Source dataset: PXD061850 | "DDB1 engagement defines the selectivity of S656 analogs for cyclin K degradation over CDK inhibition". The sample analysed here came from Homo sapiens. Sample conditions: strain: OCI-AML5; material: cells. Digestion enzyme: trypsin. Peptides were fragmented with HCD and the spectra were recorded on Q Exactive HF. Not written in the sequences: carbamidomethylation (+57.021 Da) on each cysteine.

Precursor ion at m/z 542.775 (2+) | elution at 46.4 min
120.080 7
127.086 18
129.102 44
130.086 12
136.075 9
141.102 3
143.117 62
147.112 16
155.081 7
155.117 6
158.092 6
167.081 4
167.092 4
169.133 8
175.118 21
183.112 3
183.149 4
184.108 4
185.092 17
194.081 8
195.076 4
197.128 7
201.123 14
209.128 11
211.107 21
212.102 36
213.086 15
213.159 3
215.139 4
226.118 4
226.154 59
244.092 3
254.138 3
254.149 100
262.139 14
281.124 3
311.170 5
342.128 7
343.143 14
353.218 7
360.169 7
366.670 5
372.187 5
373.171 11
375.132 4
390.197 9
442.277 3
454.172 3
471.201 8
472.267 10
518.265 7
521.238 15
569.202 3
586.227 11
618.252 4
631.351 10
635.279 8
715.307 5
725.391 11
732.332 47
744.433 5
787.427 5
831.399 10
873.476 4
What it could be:
  [+26.0157]-VQVPNMQDK: good, 90%
Mods: an acetaldehyde adduct on the N-terminus; Explained intensity: 58%; Bonds covered: 7 of 8; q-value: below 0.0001; Source protein: Splicing factor 3A subunit 1 (SF3A1, Q15459); Protein positions: 709-717; Observed mass: 1083.535 Da
Peak labels:
147.112 y(1)
262.139 y(2)
390.197 y(3)
521.238 y(4)
635.279 y(5)
732.332 y(6)
366.670 y(6)²⁺
831.399 y(7)
254.149 b(2)
353.218 b(3)
129.102 y(1)-H2O
130.086 y(1)-NH3
372.187 y(3)-H2O
373.171 y(3)-NH3
618.252 y(5)-NH3
715.307 y(6)-NH3
226.154 a(2)
169.133 int VP-CO
184.108 int PN-CO
197.128 int VP
212.102 int PN
244.092 int QD
311.170 int VPN
343.143 int PNM
375.132 int MQD
471.201 int PNMQ
586.227 int PNMQD